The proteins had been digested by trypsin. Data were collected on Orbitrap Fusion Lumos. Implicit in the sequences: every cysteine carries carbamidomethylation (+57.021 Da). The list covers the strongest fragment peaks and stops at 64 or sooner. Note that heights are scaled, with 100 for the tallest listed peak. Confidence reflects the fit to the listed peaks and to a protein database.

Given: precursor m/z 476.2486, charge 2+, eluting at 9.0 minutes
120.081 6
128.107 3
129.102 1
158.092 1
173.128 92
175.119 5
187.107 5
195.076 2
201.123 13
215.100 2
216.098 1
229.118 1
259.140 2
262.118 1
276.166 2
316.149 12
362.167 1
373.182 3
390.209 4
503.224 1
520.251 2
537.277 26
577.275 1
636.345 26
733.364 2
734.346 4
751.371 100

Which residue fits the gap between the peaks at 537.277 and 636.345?
Observed difference: 99.068. Matching residue: valine (V). Residue mass: 99.068.

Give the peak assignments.
175.119 y1 +R
276.166 y2 +T
390.209 y3 +N
537.277 y4 +F
636.345 y5 +V
751.371 y6 +D
201.123 b2 +SI
316.149 b3 +D
158.092 y1-17
259.140 y2-17
373.182 y3-17
520.251 y4-17
733.364 y6-18
734.346 y6-17
173.128 a2
216.098 internal NT
229.118 internal ID
262.118 internal FN
362.167 internal DVF
120.081 immonium F

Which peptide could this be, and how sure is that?
SIDVFNTR (prob. 99%)

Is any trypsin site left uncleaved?
No missed cleavages.